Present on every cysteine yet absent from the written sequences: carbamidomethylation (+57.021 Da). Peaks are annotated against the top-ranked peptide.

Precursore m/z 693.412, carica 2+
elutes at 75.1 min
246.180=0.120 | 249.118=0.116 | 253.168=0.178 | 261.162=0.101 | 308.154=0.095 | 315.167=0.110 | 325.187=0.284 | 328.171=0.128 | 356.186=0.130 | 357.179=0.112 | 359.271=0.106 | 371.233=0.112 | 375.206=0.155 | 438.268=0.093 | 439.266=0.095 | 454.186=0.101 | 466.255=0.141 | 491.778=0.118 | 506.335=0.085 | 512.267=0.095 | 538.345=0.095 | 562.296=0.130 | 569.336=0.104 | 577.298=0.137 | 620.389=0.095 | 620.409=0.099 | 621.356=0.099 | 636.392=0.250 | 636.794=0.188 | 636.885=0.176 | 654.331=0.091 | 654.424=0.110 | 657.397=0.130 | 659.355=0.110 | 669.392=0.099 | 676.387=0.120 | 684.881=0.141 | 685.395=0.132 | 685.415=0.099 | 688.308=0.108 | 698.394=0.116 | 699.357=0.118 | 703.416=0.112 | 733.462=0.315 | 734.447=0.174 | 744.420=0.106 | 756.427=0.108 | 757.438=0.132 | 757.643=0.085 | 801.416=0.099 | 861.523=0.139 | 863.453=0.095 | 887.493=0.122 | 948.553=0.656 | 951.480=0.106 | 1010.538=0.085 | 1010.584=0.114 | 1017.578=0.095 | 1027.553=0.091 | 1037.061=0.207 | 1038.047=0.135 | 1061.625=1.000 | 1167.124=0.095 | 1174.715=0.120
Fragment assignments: y2 = 246.18; y3 = 359.27; y4 = 506.34; y6 = 733.46; y7 = 861.52; y8 = 948.55; y9 = 1061.63; y10 = 1174.72; y11^2+ = 636.39; b3 = 325.19; b4 = 438.27; b9 = 1027.55; b8-17 = 863.45; b9-17 = 1010.54
Candidate: NPILSQNLFLVK
Match confidence: secure
Lower-ranked matches: none in contention
Modified residues: none | Calculated mass: 1384.8078 Da | Cleavages seen: 9 of 11 | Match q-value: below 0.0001 | Measured neutral mass: 1384.809 Da

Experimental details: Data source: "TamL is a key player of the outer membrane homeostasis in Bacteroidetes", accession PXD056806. The sample derives from Flavobacterium johnsoniae. Recorded for this sample: medium: CYE medium. Proteolysis: trypsin. Mass spectrometer used: timsTOF Pro.